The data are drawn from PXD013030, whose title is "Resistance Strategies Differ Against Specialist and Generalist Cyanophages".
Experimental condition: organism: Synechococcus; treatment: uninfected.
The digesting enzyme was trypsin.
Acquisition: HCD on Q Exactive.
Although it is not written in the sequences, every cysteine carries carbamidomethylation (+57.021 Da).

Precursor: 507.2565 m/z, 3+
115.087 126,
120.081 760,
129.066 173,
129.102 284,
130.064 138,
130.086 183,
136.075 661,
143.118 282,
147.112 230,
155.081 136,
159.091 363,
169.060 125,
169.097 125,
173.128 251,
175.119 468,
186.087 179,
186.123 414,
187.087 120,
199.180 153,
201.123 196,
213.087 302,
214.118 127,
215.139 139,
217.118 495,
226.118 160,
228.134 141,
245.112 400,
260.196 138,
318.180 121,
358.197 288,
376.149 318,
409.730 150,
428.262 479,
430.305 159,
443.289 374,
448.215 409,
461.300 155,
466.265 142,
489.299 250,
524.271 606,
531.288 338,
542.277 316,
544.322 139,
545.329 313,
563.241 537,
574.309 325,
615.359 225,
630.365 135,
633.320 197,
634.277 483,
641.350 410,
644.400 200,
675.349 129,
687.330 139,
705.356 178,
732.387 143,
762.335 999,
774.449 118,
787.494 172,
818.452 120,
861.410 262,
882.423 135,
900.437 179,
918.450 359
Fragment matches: [(159.091, "immonium W"), (169.060, "b2-H2O"), (175.119, "y1"), (409.730, "y6 2+"), (574.309, "y9 2+"), (818.452, "y6")]
Top hit: EGWSELLDTWKR
Certainty: probable
Mods: none; Theoretical neutral mass: 1518.7467 Da; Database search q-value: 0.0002; Observed mass: 1518.748 Da; Order not fixed by the main ion series: E1-W3, S4-L6, L7-K11